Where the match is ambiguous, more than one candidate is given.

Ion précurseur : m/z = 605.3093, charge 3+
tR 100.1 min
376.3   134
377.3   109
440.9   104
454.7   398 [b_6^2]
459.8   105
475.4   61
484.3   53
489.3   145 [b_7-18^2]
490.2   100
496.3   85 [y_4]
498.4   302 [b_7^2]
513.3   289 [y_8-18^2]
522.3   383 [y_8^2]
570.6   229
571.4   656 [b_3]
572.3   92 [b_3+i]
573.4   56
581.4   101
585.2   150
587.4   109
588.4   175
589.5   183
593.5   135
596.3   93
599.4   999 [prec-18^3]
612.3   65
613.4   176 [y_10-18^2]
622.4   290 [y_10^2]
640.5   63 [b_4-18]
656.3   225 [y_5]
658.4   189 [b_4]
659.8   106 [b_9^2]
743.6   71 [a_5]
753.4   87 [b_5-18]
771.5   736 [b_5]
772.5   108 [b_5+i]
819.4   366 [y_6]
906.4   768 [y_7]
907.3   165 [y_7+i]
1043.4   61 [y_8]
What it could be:
1) [+229.1629]-LIDSLHSYC[+57.0215]FSSR: confident
PTMs: a TMT 6/10/11-plex tag on the N-terminus and carbamidomethylation on C9 | Elemental formula: C77[13C]4H125N20[15N]O24S | Precursor mass error: +1.6 ppm | Share of listed intensity explained: 78% | Protein match: Peroxynitrite isomerase THAP4 (THAP4, Q8WY91) | Species: Homo sapiens | Observed mass: 1812.906 Da

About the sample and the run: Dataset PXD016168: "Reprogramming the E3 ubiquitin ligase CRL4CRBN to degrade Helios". The sample was prepared from Homo sapiens. Recorded for this sample: run type: fraction series; strain: Jurkat; material: cells; health: T-cell acute lymphoblastic leukemia cell line; time: 4 hours; tmt channels: vehicle (DMSO) x3, ALV1 1 µM, ALV2 1 µM; fraction: 8. Cleaved with trypsin. Fragmentation by CID; spectra measured on Orbitrap Fusion Lumos. MS2 resolution: low (0.5 m/z tolerance).